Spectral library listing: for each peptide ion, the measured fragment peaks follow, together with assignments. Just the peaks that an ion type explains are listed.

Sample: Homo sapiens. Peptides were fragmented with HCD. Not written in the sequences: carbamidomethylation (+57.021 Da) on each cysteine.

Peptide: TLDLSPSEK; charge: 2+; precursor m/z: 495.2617
[129.103,5] [y1-H2O+]
[130.087,2] [y1-NH3+]
[147.113,3] [y1+]
[183.114,1] [int(LS-H2O)]
[185.092,3] [int(SP)]
[187.145,100] [a2+]
[197.129,2] [b2-H2O+]
[201.125,5] [int(LS)]
[215.140,18] [b2+]
[229.120,5] [int(LD)]
[258.145,3] [y2-H2O+]
[276.156,4] [y2+]
[296.124,2] [int(PSE-H2O)]
[312.155,2] [b3-H2O+]
[314.135,4] [int(PSE)]
[316.152,1] [int(DLS)]
[330.167,10] [b3+]
[363.187,4] [y3+]
[401.167,2] [int(SPSE)]
[442.231,4] [y4-H2O+]
[460.241,35] [y4+]
[529.264,2] [y5-H2O+]
[547.274,19] [y5+]
[642.351,2] [y6-H2O+]
[660.358,19] [y6+]
[757.374,4] [y7-H2O+]
[775.385,88] [y7+]
[888.472,5] [y8+]
Match confidence: almost certain

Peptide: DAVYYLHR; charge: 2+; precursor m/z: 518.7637
[136.076,25] [immonium Y]
[159.076,30] [a2+]
[175.119,21] [y1+]
[187.071,52] [b2+]
[286.140,31] [b3+]
[312.177,12] [y2+]
[376.199,11] [y5++]
[425.262,28] [y3+]
[425.732,8] [y6++]
[588.325,70] [y4+]
[734.363,4] [y5-NH3+]
[751.387,100] [y5+]
[850.461,20] [y6+]
Match confidence: almost certain

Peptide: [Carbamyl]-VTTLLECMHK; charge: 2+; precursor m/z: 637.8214
[110.071,41] [immonium H]
[115.087,100] [a1+]
[129.102,7] [y1-H2O+]
[130.086,13] [y1-NH3+]
[133.043,3] [immonium C(cam)]
[143.082,58] [b1+]
[147.113,10] [y1+]
[175.108,11] [int(TT-CO)]
[185.092,12] [int(TT-H2O)]
[187.144,21] [int(TL-CO)]
[197.128,2] [int(TL-H2O)]
[199.180,6] [int(LL-CO)]
[203.103,10] [int(TT)]
[215.139,11] [int(TL)]
[216.135,2] [a2+]
[226.119,36] [b2-H2O+]
[227.176,4] [int(LL)]
[241.112,3] [int(MH-CO)]
[243.134,4] [int(LE)]
[244.129,13] [b2+]
[266.161,31] [y2-H2O+]
[269.107,14] [int(MH)]
[272.070,2] [int(EC-H2O)]
[284.172,59] [y2+]
[290.081,6] [int(EC)]
[298.176,12] [int(TTL-H2O)]
[316.188,3] [int(TTL)]
[327.167,54] [b3-H2O+]
[328.224,2] [int(TLL)]
[345.177,9] [b3+]
[356.219,3] [int(LLE)]
[397.202,2] [y3-H2O+]
[403.165,14] [int(LEC)]
[415.213,14] [y3+]
[421.122,2] [int(ECM)]
[429.138,8] [int(CMH)]
[429.271,3] [int(TTLL)]
[440.251,14] [b4-H2O+]
[457.265,2] [int(TLLE)]
[458.262,4] [b4+]
[516.250,3] [y8++]
[534.204,2] [int(LECM)]
[557.233,3] [y4-H2O+]
[558.181,8] [int(ECMH)]
[575.243,27] [y4+]
[686.276,11] [y5-H2O+]
[704.287,36] [y5+]
[799.358,6] [y6-H2O+]
[817.371,54] [y6+]
[912.444,2] [y7-H2O+]
[930.456,23] [y7+]
[1013.491,2] [y8-H2O+]
[1031.503,16] [y8+]
[1114.538,2] [y9-H2O+]
[1132.551,9] [y9+]
Match confidence: almost certain